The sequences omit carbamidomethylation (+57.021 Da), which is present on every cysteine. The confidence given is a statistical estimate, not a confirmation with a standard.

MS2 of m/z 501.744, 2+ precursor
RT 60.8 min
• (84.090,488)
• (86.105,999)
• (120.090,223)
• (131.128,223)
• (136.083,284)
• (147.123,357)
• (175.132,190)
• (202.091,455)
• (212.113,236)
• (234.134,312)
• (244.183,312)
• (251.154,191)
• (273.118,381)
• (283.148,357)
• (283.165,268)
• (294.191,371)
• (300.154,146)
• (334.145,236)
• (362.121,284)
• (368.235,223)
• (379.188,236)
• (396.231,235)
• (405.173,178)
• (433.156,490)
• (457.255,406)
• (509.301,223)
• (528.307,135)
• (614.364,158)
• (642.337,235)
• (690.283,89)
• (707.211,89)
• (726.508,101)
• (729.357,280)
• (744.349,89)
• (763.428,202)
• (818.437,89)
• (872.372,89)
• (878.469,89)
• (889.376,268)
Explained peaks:
* 642.337 = y5
* 729.357 = y6
* 889.376 = y7
* 872.372 = y7-NH3
ID: ICSNAYFK
P(correct): 90%
Other candidates: nothing close
Modifications: only the fixed ones
Theoretical neutral mass: 1001.4641 Da
Share of listed intensity explained: 9%
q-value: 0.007
From protein: Peptide transporter CstA (cstA, P56190)
Taxon: Helicobacter pylori
Measured neutral mass: 1001.473 Da
Stretches of unproven order: N4-K8

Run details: Recorded for this sample: organism: Helicobacter pylori. The sample was digested using trypsin.